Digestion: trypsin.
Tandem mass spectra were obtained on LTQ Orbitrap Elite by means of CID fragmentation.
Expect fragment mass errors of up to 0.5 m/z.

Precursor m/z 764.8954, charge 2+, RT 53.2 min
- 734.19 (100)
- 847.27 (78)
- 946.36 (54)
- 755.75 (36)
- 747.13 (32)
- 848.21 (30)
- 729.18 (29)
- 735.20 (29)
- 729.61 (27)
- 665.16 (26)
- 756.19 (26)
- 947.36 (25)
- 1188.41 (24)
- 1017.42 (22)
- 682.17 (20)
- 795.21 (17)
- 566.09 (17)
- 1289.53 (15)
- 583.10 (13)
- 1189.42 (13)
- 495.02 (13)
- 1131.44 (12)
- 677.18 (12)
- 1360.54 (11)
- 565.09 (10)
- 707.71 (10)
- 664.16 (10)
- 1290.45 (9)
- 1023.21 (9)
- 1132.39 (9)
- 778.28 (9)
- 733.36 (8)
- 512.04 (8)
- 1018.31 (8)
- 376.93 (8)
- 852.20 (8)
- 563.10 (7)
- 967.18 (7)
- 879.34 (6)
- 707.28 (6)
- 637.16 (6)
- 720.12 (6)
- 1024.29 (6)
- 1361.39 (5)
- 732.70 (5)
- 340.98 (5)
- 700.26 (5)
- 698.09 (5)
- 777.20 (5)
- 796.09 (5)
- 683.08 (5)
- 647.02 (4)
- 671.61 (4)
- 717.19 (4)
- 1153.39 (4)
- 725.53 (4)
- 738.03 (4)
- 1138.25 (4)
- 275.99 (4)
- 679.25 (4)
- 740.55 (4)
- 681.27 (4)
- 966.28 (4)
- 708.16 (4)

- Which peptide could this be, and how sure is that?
  APATGNAVLGNWTTR - 0.99

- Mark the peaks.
  275.99: y2
340.98: b4
376.93: y3
495.02: b6-NH3
512.04: b6
563.10: y4
565.09: b7-H2O
566.09: b7-NH3 or y10++
583.10: b7
664.16: b8-H2O
665.16: b8-NH3
677.18: y5
682.17: b8
683.08: b8 M+1
717.19: y6-NH3
729.18: y14++
734.19: y6
735.20: y6 M+1
755.75: p-H2O++
777.20: b9-H2O
778.28: b9-NH3
795.21: b9
796.09: b9 M+1
847.27: y7
848.21: y7 M+1
852.20: b10
946.36: y8
947.36: y8 M+1
966.28: b11
1017.42: y9
1018.31: y9 M+1
1131.44: y10
1132.39: y10 M+1
1188.41: y11
1189.42: y11 M+1
1289.53: y12
1290.45: y12 M+1
1360.54: y13
1361.39: y13 M+1

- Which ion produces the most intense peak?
  The peak at m/z 734.19 is the ion y6, which here means the last 6 residues (GNWTTR), charge 1+.

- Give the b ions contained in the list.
  b4, b6, b7, b8, b9, b10 and b11.

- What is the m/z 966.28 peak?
  Peak at m/z 966.28, assigned b11: the first 11 residues (APATGNAVLGN), charge 1+.

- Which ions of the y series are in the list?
  y2, y3, y4, y5, y6, y7, y8, y9, y10, y11, y12, y13 and y14.